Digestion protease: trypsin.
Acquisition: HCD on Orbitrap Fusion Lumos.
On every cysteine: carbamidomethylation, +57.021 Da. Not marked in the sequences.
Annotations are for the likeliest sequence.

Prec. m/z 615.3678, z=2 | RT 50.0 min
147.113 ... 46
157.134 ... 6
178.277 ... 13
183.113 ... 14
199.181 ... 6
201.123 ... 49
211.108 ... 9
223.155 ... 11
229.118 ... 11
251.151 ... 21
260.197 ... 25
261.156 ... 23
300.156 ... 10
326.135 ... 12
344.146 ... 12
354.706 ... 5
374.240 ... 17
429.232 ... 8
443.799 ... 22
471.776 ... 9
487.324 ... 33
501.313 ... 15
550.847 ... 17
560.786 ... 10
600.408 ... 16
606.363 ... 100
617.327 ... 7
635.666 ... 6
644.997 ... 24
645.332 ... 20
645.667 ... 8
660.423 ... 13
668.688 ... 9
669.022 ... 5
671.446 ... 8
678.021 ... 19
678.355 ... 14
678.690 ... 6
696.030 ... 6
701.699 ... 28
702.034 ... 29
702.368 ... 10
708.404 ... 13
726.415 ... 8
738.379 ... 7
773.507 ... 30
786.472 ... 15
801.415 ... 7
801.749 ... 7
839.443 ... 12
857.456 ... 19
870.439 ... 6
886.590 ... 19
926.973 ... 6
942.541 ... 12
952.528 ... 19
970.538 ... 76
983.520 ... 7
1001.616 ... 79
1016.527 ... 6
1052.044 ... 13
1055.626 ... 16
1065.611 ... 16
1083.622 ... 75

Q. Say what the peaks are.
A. 147.113 y1 +K, 260.197 y2 +I, 660.423 y5 +RML, 773.507 y6 +L, 886.590 y7 +I, 443.799 y7++, 1001.616 y8 +D, 501.313 y8++, 550.847 y9++ +V, 229.118 b2 +EV, 344.146 b3 +D, 726.415 b6 +ILR, 857.456 b7 +M, 429.232 b7++, 970.538 b8 +L, 1083.622 b9 +I, 211.108 b2-H2O, 326.135 b3-H2O, 708.404 b6-H2O, 354.706 b6-H2O++, 839.443 b7-H2O, 952.528 b8-H2O, 1065.611 b9-H2O, 201.123 a2, 942.541 a8, 1055.626 a9, 606.363 p-H2O++

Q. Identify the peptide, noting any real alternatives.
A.
* EVDILRMLIK 99%

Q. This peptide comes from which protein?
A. mRNA-decapping enzyme 1B (DCP1B, Q8IZD4, Homo sapiens), residues 158 to 167.